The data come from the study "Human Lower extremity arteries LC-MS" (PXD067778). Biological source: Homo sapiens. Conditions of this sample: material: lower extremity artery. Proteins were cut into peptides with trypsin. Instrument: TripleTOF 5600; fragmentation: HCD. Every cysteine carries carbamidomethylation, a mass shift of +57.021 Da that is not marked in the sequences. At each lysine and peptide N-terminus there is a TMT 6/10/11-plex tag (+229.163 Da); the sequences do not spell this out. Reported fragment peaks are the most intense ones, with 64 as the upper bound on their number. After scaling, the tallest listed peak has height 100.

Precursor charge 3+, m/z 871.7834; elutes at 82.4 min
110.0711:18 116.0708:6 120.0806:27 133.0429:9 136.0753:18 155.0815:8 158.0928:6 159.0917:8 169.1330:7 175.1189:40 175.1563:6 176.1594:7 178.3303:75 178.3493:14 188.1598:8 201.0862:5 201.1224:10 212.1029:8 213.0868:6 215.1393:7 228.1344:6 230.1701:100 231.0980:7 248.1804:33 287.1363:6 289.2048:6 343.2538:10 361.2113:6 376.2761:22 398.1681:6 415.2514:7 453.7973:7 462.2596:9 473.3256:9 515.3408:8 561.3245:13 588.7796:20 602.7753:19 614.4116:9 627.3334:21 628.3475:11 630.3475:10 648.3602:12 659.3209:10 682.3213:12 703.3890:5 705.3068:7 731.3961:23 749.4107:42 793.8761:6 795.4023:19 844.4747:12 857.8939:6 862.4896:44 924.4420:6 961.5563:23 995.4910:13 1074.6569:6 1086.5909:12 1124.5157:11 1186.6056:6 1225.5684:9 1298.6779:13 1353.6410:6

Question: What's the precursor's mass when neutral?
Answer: A neutral mass of 2612.328 Da follows from (m/z − 1.00728) × 3.

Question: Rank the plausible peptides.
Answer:
#1 MTVSTLVLGEGATEAEISMTSTR - 99%

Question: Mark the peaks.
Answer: 175.12: y1, 682.32: y6, 795.40: y7, 924.44: y8, 995.49: y9, 1124.52: y10, 1225.57: y11, 1353.64: y13, 361.21: b1, 462.26: b2, 561.32: b3, 648.36: b4, 749.41: b5, 862.49: b6, 961.56: b7, 1074.66: b8, 158.09: y1-NH3, 630.35: b4-H2O, 731.40: b5-H2O, 844.47: b6-H2O, 230.17: intact tag